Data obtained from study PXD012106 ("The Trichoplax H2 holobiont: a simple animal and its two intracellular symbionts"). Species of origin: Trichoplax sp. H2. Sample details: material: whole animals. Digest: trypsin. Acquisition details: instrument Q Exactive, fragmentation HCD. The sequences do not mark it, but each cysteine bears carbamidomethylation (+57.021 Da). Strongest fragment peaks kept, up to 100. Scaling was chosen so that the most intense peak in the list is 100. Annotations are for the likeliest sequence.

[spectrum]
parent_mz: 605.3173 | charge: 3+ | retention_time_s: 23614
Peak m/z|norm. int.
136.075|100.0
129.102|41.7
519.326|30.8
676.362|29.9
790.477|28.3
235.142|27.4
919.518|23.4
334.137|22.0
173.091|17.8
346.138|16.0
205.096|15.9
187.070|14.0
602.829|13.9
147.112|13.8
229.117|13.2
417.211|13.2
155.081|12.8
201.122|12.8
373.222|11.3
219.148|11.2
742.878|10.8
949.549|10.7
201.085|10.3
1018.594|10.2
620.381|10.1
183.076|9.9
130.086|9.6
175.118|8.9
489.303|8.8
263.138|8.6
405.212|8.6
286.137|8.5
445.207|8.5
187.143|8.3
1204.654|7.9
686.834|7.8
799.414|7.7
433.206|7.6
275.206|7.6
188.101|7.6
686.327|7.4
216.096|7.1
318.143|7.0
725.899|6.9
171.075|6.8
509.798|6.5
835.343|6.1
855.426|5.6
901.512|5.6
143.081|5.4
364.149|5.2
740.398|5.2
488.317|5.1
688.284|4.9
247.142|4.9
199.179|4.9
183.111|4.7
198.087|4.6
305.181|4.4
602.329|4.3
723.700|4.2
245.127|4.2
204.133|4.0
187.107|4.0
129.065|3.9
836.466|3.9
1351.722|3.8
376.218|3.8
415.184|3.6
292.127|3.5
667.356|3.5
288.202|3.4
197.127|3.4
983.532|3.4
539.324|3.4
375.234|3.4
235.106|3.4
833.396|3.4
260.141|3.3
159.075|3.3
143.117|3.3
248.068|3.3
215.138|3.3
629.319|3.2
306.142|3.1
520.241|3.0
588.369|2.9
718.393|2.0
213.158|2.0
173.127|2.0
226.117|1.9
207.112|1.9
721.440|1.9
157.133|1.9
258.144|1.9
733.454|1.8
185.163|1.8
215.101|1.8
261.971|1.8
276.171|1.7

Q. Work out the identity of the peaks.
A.
y1: 147.112
y2: 275.206
y4: 519.326
y5: 620.381
y6: 733.454
y7: 790.477
y8: 919.518
y9: 1018.594
y9^2: 509.798
y11: 1204.654
y11^2: 602.829
y12: 1351.722
y12^2: 676.362
y13^2: 725.899
b2: 201.085
b3: 364.149
y1-H2O: 129.102
y1-NH3: 130.086
y8-H2O: 901.512
y12-H2O^2: 667.356
b2-H2O: 183.076
b3-H2O: 346.138
b4-H2O: 445.207
a2: 173.091
internal GE-CO: 159.075
internal GE: 187.070
internal LT-CO: 187.143
internal LT-H2O: 197.127
internal EV-CO: 201.122
internal FG: 205.096
internal AY-CO: 207.112
internal LT: 215.138
internal VF-CO: 219.148
internal EV: 229.117
internal AY: 235.106
internal YV-CO: 235.142
internal PF: 245.127
internal VF: 247.142
internal YV: 263.138
internal FK: 276.171
internal GEV: 286.137
internal FGE: 334.137
internal PFK: 373.222
internal VFGE: 433.206
Y immonium: 136.075

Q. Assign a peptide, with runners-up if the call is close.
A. EAYVFGEVEGLTPFKK (0.99)

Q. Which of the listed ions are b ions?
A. b2 and b3.

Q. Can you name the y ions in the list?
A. y1, y2, y4, y5, y6, y7, y8, y9, y11, y12 and y13.

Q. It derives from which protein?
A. Luciferin 4-monooxygenase (TRIADDRAFT_20283, B3RK46, Trichoplax adhaerens), residues 144 to 159.